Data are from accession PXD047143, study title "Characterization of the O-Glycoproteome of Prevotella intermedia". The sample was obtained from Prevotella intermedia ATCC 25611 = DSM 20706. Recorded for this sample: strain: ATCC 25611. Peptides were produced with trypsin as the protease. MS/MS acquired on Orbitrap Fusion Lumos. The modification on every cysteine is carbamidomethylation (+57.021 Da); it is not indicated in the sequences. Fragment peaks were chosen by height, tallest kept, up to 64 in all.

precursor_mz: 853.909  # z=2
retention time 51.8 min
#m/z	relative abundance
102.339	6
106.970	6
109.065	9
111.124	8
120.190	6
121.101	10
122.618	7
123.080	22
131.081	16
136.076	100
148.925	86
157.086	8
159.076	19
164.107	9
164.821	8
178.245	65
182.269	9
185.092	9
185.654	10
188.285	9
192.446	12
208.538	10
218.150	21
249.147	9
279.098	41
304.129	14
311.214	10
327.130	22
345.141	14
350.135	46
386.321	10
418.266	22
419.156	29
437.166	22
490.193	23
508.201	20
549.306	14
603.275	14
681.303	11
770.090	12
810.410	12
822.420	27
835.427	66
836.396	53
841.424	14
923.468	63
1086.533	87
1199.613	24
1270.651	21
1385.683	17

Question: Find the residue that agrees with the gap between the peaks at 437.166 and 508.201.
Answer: That is a gap of 71.035, so it matches alanine (A) (residue mass 71.037).

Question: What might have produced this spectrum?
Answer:
#1 SAYDALYTCLMTVAK: 0.99

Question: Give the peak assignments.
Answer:
131.081 → a2
136.076 → imm. Y
159.076 → b2
218.150 → y2
279.098 → internal YD
304.129 → b3-H2O
350.135 → internal AYD
418.266 → y4
419.156 → b4-H2O
437.166 → b4
490.193 → b5-H2O
508.201 → b5
549.306 → y5
603.275 → b6-H2O
822.420 → y7
923.468 → y8
1086.533 → y9
1199.613 → y10
1270.651 → y11
1385.683 → y12